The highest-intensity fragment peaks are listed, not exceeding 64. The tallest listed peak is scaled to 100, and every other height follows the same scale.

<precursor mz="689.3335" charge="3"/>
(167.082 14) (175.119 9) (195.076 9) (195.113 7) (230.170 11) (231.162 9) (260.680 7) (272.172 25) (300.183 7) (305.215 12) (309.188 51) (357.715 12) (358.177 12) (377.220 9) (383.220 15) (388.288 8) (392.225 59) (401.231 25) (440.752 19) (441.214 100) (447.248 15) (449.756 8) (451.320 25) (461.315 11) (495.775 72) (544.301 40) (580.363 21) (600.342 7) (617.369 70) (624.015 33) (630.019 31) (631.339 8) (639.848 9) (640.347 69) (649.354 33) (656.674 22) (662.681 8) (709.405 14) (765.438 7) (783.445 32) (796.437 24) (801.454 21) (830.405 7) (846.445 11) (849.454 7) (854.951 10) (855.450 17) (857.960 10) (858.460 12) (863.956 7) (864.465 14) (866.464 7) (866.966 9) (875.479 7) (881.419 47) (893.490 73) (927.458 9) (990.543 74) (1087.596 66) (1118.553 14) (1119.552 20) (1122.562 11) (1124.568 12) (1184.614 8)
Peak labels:
451.320  y1 +K[+304.2071]
580.363  y2 +E
709.405  y3 +E
796.437  y4 +S
893.490  y5 +P
447.248  y5(2+)
990.543  y6 +P
495.775  y6(2+)
1087.596  y7 +P
544.301  y7(2+)
461.315  b1 +[+304.2071]-R
231.162  b1(2+)
358.177  b3(2+) +SS[+79.9663]
875.479  y5-18
617.369  b3-98
309.188  b3-98(2+)
357.715  b4-98(2+)
881.419  b5-98
441.214  b5-98(2+)
656.674  precursor-98(3+)
195.113  PP internal
305.215  tag ion
Putative IDs:
#1 [+304.2071]-RSS[+79.9663]PS[+79.9663]PPPSEEK[+304.2071] (prob. 90%)
#2 [+304.2071]-RS[+79.9663]SPS[+79.9663]PPPSEEK[+304.2071] (prob. 5%)
The doubt is over which residue is modified.
Modifications: a TMTpro tag on the N-terminus, phosphorylation on S3, phosphorylation on S5 and a TMTpro tag on K12; Formula: C70[13C]14H140N18[15N]4O33P2; Calculated mass: 2064.9779 Da; Explained intensity: 54%; Cleavages seen: 9 of 11; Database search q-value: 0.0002; Taxon: Homo sapiens; Order taken from the database: S2-S3, P4-S5

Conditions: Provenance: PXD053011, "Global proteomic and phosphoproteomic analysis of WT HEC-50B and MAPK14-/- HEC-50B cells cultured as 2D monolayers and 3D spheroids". The sample originates from Homo sapiens. Proteolytic enzyme: trypsin. How were the spectra acquired? On Orbitrap Exploris 480, using HCD.